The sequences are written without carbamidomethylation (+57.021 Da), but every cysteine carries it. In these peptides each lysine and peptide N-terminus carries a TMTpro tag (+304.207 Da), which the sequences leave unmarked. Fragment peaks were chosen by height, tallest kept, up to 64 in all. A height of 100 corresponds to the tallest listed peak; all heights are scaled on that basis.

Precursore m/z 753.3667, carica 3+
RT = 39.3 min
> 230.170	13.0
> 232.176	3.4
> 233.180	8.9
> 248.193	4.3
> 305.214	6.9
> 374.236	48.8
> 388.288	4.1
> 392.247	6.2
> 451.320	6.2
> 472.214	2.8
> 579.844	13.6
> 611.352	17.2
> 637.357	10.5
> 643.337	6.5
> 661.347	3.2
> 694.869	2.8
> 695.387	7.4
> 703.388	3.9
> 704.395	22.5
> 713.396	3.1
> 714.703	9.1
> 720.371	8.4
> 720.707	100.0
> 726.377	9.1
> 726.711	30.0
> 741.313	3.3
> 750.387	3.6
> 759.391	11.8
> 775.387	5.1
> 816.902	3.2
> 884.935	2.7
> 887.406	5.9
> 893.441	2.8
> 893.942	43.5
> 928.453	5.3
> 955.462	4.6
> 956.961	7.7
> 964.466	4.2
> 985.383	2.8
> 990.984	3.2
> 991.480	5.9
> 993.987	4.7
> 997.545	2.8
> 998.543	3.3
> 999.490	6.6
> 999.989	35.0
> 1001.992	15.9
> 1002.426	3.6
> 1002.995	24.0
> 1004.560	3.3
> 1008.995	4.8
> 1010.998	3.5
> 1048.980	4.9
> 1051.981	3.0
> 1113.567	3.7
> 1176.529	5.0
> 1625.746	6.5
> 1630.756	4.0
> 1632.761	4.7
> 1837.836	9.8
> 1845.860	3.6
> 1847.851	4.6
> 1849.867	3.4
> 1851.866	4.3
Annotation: 451.320: y1 | 611.352: y2 | 726.377: y3 | 579.844: y4++ | 637.357: y5++ | 694.869: y6++ | 759.391: y7++ | 816.902: y8++ | 893.942: y10++ | 472.214: b1 | 741.313: b4 | 985.383: b6 | 750.387: y7-H2O++ | 884.935: y10-H2O++ | 643.337: b4-H3PO4 | 887.406: b6-H3PO4 | 1002.426: b7-H3PO4 | 775.387: b9-H3PO4++ | 720.707: precursor-H3PO4+++ | 305.214: cleaved tag
Call: S[Phospho]PGDEDDKDCK, 99%
Modifications: phosphorylation on S1; Elemental formula: C72[13C]21H152N17[15N]6O36PS; Monoisotopic mass: 2257.0755 Da; Explained intensity: 41%; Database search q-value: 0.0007; From protein: Hepatoma-derived growth factor-related protein 3 (HDGFL3, Q9Y3E1); Location: 162-172; Protein's organism: Homo sapiens; Residues whose order the peaks leave open: P2-G3

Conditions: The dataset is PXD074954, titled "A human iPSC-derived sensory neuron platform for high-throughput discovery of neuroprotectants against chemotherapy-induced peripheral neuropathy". Source organism: Homo sapiens. Conditions of this sample: run type: fraction series; extract: Fe-NTA phosphopeptide enrichment; fraction: 11. Protease used: trypsin. These are HCD spectra acquired on Orbitrap Ascend.